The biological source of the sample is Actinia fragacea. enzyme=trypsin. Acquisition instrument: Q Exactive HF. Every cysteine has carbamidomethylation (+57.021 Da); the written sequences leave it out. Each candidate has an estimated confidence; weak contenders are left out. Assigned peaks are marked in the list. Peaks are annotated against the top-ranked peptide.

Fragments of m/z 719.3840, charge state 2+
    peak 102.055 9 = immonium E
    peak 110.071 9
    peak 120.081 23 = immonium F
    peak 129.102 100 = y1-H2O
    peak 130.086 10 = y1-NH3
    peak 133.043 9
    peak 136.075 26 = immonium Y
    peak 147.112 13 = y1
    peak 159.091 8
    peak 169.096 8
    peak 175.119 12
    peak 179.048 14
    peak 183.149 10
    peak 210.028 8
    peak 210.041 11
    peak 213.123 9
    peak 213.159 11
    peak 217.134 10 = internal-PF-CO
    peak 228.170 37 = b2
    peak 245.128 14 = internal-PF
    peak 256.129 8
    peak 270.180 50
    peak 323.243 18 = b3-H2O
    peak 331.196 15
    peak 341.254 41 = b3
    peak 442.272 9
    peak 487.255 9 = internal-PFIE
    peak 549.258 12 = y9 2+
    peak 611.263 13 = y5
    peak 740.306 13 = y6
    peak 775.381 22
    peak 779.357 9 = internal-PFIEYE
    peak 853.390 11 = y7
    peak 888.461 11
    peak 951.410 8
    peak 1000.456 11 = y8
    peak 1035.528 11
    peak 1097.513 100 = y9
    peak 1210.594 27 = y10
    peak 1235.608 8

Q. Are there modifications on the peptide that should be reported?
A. No modification to report.

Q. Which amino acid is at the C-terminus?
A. Lysine, K.

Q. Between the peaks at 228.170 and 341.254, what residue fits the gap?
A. The interval measures 113.084 and matches leucine or isoleucine (L/I), residue mass 113.084.

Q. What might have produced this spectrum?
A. VKLPFIEYEGDK
Est. probability: 0.99
Further peaks fit a co-eluting peptide: TTAEFLSWQQAR (2+), giving 175.119 y1, 775.381 y6, 888.461 y7, 1035.528 y8, 1235.608 y10